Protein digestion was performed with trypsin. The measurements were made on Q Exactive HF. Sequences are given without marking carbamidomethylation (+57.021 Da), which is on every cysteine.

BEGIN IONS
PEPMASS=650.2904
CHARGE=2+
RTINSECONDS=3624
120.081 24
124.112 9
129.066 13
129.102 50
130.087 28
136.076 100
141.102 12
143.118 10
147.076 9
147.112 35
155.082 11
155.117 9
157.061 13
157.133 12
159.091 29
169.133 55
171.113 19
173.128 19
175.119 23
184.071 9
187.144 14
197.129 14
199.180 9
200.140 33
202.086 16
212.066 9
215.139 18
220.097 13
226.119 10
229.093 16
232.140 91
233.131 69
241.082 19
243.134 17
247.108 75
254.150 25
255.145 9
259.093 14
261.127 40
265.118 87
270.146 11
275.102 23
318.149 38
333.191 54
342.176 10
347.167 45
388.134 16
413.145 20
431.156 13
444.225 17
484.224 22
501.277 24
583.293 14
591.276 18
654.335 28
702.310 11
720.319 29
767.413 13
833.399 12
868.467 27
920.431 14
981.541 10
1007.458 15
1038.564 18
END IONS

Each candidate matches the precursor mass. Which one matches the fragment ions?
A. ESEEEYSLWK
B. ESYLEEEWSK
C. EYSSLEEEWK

Selected: C, EYSSLEEEWK. A count of matched b and y ions gives 2 for A, 2 for B and 7 for C.

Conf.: 0.99
Fragment annotation: 136.076 immonium Y, 265.118 a2, 333.191 y2, 129.102 y1-H2O, 147.112 y1, 720.319 y5, 159.091 immonium W, 130.087 y1-NH3, 275.102 b2-H2O, 591.276 y4, 444.225 y3-H2O, 388.134 internal-EEE, 1007.458 y8, 920.431 y7, 833.399 y6, 702.310 y5-H2O